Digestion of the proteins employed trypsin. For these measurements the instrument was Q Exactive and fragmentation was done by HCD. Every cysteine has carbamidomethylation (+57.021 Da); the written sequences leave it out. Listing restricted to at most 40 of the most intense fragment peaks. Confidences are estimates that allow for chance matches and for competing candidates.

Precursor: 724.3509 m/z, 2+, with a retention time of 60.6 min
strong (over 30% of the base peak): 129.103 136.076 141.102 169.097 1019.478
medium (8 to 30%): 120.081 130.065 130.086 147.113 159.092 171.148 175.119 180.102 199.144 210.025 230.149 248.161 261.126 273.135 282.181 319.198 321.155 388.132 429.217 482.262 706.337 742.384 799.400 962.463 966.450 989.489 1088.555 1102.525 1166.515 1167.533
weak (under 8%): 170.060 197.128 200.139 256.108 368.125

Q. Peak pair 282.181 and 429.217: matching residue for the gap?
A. The gap is 147.036, which matches methionine (M) with oxidation, residue mass 147.035.

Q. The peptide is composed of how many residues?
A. The peptide has 13 residues.

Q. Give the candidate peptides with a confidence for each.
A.
1) PAIM(+15.99)GYGPYYATK (prob. 0.99)

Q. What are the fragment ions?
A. 129.103 is y1-H2O; 130.086 is y1-NH3; 136.076 is immonium Y; 141.102 is a2; 147.113 is y1; 169.097 is b2; 230.149 is y2-H2O; 248.161 is y2; 261.126 is int. IM(+15.99); 282.181 is b3; 319.198 is y3; 429.217 is b4; 482.262 is y4; 742.384 is y6; 799.400 is y7; 962.463 is y8; 1019.478 is y9; 1102.525 is y10-CH4SO; 1166.515 is y10

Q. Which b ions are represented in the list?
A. b2, b3 and b4.